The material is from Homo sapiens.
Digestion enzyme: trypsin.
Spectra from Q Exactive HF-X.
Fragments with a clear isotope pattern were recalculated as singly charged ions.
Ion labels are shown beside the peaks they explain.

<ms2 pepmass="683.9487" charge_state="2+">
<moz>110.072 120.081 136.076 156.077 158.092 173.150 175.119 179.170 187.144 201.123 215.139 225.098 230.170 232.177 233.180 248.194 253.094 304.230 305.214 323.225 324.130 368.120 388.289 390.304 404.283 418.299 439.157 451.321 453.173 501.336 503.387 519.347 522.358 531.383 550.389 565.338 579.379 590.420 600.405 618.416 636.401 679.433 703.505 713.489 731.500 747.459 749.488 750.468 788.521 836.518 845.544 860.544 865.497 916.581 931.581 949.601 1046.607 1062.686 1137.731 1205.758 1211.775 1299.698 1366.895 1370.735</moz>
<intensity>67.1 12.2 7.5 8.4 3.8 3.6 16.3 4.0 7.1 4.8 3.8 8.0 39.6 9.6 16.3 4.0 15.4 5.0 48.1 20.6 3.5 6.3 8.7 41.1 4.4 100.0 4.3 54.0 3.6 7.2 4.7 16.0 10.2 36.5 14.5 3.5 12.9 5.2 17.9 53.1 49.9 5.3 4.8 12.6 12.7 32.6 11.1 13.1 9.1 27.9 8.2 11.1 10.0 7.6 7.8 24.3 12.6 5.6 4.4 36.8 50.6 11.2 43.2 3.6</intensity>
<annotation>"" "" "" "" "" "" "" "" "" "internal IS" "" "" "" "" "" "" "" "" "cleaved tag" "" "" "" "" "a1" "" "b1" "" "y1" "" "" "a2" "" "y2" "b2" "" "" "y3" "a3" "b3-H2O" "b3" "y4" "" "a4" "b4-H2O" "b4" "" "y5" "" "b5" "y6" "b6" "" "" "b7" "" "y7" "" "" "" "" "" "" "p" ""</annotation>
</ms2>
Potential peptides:
* [+304.2071]-IISIGGAK[+304.2071] (50%)
* [+304.2071]-LISIGGAK[+304.2071] (50%)
The I/L forms fit the peaks equally well.